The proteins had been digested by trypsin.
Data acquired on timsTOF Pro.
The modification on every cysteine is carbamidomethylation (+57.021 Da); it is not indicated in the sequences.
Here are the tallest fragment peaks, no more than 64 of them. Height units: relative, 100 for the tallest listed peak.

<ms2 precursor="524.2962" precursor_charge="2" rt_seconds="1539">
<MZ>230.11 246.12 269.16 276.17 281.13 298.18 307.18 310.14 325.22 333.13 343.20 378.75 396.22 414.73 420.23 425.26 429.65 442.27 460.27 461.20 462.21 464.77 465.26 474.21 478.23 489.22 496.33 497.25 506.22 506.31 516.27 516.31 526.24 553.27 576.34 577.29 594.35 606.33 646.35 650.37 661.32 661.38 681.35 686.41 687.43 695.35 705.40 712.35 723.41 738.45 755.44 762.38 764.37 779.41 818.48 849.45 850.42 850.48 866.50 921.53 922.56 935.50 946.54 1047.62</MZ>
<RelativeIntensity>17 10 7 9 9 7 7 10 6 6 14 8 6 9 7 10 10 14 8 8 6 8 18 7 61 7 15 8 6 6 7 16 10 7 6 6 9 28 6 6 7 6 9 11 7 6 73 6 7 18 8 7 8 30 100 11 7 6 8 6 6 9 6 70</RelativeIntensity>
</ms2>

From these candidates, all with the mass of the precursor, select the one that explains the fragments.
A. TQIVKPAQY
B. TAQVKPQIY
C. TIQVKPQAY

Best fit: A
Matched b and y ions stand at 11 for A, 2 for B and 7 for C.

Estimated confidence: 0.99
Assigned peaks:
y2	310.14
y4	478.23
y5	606.33
y6	705.40
y7	818.48
y8	946.54
b2	230.11
b3	343.20
b4	442.27
b7	738.45
b8	866.50
y4-NH3	461.20
y8-NH3²⁺	465.26